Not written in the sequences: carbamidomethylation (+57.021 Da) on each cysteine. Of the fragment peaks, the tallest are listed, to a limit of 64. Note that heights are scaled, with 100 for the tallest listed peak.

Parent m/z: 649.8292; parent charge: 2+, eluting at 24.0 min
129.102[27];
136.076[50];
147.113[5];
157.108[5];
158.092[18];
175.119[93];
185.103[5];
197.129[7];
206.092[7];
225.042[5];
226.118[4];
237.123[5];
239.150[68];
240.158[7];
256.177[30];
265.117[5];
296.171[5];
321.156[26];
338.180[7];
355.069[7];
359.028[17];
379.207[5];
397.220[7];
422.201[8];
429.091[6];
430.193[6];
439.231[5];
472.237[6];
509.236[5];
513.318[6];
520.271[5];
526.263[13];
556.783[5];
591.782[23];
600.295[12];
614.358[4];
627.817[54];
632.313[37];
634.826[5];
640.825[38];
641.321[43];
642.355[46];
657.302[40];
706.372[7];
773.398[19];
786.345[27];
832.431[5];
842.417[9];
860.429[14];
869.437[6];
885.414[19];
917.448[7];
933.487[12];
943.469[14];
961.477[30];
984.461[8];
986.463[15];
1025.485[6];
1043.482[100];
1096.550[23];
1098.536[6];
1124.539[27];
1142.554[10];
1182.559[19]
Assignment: VRGTVEMSTYR
Estimated confidence: 99%
Elemental formula: C54H91N17O18S
Theoretical neutral mass: 1297.6449 Da
Precursor error: -0.8 ppm
Intensity explained: 77%
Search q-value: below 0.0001
Protein: Complement component C9 (A0A8C4F532)
Organism: Dicentrarchus labrax
Precursor neutral mass: 1297.644 Da
Assigned peaks:
- 136.076: Imm-Y
- 157.108: y1-18
- 158.092: y1-17
- 175.119: y1
- 237.123: internal TY-28
- 239.150: b2-17
- 256.177: b2
- 265.117: internal TY
- 296.171: b3-17
- 321.156: y2-17
- 338.180: y2
- 397.220: b4-17
- 422.201: y3-17
- 439.231: y3
- 472.237: b9-18^2+
- 509.236: y4-17
- 513.318: b5
- 526.263: y4
- 591.782: y10-17^2+
- 600.295: y10^2+
- 614.358: a6
- 640.825: precursor-18^2+
- 641.321: precursor-17^2+
- 642.355: b6
- 657.302: y5
- 773.398: b7
- 786.345: y6
- 832.431: a8
- 842.417: b8-18
- 860.429: b8
- 885.414: y7
- 933.487: a9
- 943.469: b9-18
- 961.477: b9
- 986.463: y8
- 1043.482: y9
- 1096.550: a10
- 1124.539: b10
- 1182.559: y10-17

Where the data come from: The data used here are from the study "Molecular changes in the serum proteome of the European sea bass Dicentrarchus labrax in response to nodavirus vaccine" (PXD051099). Origin (species): Dicentrarchus labrax. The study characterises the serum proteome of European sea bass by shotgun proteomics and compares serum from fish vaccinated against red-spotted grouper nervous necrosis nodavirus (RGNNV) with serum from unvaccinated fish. Sample conditions: material: blood serum. Cleaved with trypsin. Instrument used: Orbitrap Exploris 480.